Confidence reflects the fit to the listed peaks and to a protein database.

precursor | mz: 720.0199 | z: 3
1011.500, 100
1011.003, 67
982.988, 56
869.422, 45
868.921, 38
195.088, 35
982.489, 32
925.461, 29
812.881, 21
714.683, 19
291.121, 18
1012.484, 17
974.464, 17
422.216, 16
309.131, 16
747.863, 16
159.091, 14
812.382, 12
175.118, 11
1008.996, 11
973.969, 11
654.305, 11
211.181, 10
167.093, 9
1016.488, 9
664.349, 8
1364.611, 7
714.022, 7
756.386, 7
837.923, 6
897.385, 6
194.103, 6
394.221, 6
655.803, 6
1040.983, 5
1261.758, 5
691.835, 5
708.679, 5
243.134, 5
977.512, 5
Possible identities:
1. HGNILEIAQRENEATCFGR [99%]
Modifications: none; Monoisotopic mass: 2157.0385 Da; Precursor mass error: -0.3 ppm; Explained intensity: 83%; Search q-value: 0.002; Species: Escherichia coli; Precursor neutral mass: 2157.038 Da
Fragment annotation: 175.118: y1, 654.305: y6, 897.385: y8, 655.803: y11^2, 747.863: y13^2, 812.382: y14^2, 868.921: y15^2, 925.461: y16^2, 982.489: y17^2, 1011.003: y18^2, 195.088: b2, 309.131: b3, 422.216: b4, 664.349: b6, 1364.611: y12-NH3, 973.969: y17-NH3^2, 291.121: b3-H2O, 167.093: a2, 394.221: a4, 714.022: precursor-H2O^3, 243.134: internal-LE, 812.881: y14^2 M+1, 869.422: y15^2 M+1, 974.464: y17-NH3^2 M+1, 982.988: y17^2 M+1, 1011.500: y18^2 M+1

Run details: The sample was sourced from Escherichia coli. Sample details: material: purified recombinant LACTB protein solution; genotype: wild-type LACTB. Protein cleavage by trypsin. Setup: Q Exactive, HCD.